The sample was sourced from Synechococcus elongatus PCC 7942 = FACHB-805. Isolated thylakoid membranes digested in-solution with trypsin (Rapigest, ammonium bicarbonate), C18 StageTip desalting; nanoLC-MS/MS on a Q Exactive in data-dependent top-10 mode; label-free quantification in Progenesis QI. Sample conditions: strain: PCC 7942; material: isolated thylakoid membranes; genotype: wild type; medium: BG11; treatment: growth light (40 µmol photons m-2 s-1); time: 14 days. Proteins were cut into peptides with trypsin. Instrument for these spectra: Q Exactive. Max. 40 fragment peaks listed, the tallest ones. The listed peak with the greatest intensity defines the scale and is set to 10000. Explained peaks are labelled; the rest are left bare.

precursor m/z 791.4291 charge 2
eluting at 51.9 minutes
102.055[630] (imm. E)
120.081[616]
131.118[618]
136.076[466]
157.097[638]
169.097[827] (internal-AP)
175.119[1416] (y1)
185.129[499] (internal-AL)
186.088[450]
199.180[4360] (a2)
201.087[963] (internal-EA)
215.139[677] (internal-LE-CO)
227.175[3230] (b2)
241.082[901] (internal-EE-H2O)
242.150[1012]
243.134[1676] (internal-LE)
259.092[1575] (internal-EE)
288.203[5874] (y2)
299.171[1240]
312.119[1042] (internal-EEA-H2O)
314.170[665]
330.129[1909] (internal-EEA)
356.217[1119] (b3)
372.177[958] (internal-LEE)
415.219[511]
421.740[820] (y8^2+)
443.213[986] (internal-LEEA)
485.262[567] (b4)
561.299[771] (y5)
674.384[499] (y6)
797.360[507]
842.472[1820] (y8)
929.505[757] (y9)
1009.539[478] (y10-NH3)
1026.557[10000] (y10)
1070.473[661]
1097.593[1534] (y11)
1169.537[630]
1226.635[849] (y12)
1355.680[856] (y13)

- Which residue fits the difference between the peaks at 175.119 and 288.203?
  The difference is 113.084, which corresponds to leucine or isoleucine (L/I), residue mass 113.084.

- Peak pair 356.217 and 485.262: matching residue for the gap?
  With a residue mass of 129.043, glutamate (E) matches the gap of 129.045.

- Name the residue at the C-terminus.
  Arginine, written R.

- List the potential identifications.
  - LLEEAPSPALSADLR (99%)

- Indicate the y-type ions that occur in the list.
  y1, y2, y5, y6, y8, y9, y10, y11, y12 and y13.

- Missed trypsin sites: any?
  Count: 0.

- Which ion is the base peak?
  m/z: 1026.557 | Ion: y10 | Description: the last 10 residues (PSPALSADLR), charge 1+